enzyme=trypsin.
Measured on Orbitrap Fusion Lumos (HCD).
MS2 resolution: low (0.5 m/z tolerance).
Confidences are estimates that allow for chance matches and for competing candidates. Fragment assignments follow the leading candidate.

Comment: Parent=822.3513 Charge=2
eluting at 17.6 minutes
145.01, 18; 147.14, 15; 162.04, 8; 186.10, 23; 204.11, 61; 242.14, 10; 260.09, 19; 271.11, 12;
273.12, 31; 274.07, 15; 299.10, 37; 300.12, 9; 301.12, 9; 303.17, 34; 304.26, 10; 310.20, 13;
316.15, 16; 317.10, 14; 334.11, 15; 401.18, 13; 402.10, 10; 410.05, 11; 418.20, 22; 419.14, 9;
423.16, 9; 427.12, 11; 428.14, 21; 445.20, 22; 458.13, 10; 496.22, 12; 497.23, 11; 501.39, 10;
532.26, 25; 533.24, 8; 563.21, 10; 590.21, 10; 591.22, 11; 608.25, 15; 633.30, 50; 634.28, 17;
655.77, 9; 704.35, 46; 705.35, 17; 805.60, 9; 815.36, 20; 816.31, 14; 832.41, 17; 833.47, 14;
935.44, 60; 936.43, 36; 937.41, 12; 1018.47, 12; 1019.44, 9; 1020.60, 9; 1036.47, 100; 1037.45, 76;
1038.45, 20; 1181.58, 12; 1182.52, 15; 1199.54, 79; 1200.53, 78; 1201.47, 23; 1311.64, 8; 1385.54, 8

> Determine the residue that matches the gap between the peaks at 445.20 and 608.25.
Peak-to-peak difference 163.05; matches tyrosine (Y), residue mass 163.06.

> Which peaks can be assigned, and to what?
[(1036.47, "y10"), (1199.54, "y11"), (1037.45, "y10 iso1"), (204.11, "y2"), (935.44, "y9"), (633.30, "y6"), (704.35, "y7"), (299.10, "b4-H2O"), (936.43, "y9 iso1"), (303.17, "y3"), (532.26, "y5"), (186.10, "y2-H2O"), (445.20, "b5"), (418.20, "y4"), (428.14, "b5-NH3"), (815.36, "y8-NH3"), (260.09, "b3"), (145.01, "a2"), (832.41, "y8"), (634.28, "y6 iso1"), (705.35, "y7 iso1"), (1182.52, "y11-NH3"), (147.14, "y1"), (608.25, "b6"), (317.10, "b4"), (401.18, "y4-NH3"), (1018.47, "y10-H2O"), (591.22, "b6-NH3"), (427.12, "b5-H2O"), (242.14, "b3-H2O"), (590.21, "b6-H2O"), (533.24, "y5 iso1")]

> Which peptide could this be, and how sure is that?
{"GDSGQYTCQATNDVGK": "firm"}

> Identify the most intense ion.
m/z: 1036.47 | Ion: y10 | Description: the last 10 residues (TCQATNDVGK), charge 1+

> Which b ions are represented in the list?
b3, b4, b5 and b6.

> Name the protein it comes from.
Titin (TTN, Q8WZ42), residues 7263 to 7278.